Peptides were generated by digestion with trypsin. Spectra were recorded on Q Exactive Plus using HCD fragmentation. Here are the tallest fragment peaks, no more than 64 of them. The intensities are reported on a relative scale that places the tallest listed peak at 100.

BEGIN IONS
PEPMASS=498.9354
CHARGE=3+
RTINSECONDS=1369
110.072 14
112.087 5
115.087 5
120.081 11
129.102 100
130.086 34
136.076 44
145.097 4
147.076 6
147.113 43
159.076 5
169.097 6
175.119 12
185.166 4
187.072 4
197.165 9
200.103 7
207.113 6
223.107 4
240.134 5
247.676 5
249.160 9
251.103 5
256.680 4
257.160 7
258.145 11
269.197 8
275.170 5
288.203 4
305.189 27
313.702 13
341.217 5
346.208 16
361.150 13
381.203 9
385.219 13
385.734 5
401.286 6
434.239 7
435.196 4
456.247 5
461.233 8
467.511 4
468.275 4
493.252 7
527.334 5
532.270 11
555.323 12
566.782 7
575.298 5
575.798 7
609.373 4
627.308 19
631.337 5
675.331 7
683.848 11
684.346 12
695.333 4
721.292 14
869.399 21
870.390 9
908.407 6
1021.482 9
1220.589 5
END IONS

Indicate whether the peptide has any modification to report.
Yes. Modification list: deamidation on N5.

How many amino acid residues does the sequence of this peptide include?
Number of residues: 13.

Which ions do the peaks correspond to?
147.113 = y1; 275.170 = y2; 346.208 = y3; 461.233 = y4; 532.270 = y5; 695.333 = y6; 869.399 = y8; 435.196 = y8^2+; 627.308 = y11^2+; 683.848 = y12^2+; 313.702 = b5^2+; 575.298 = b10^2+; 129.102 = y1-H2O; 130.086 = y1-NH3; 257.160 = y2-H2O; 258.145 = y2-NH3; 675.331 = y12-NH3^2+; 247.676 = b4-NH3^2+; 609.373 = b5-NH3; 305.189 = b5-NH3^2+; 566.782 = b10-NH3^2+; 493.252 = precursor-NH3^3+; 159.076 = int. AD-CO; 187.072 = int. AD; 200.103 = int. AQ; 223.107 = int. SY-CO; 251.103 = int. SY; 385.219 = int. IRN[Deamidated]; 112.087 = immonium R-NH3; 136.076 = immonium Y; 684.346 = y12^2+ isotope

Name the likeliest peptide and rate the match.
KIIRN[Deamidated]SSYADAQK - 90%

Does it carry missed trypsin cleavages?
Cleavage was missed after K1 and R4, for a total of 2.

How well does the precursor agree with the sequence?
The theoretical m/z is 498.9352, which gives an error of +0.4 ppm.

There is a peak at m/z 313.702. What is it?
The signal at m/z 313.702 is annotated b5^2+: the first 5 residues (KIIRN), charge 2+.